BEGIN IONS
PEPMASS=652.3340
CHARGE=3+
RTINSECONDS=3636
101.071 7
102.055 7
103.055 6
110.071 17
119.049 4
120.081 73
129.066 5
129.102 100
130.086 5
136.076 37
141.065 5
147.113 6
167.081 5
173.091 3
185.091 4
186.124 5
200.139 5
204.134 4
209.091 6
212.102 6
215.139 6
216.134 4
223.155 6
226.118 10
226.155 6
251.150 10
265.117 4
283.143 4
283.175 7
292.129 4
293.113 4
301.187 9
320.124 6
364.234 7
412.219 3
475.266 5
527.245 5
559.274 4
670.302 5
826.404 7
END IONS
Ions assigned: none
Peptide call: no confident match
Observed mass: 1953.980 Da

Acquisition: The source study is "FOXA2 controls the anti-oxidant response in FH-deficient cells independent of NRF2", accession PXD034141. The sample was sourced from Mus musculus. Conditions of this sample: strain: Fh1-/- clone 1 cell line; material: cells; genotype: Fh1 knockout; treatment: normal IgG pull-down; time: 48 hours culture; extract: RIME immunoprecipitation, on-bead tryptic digest. The protease used was trypsin. Fragmentation by HCD; spectra measured on Q Exactive HF.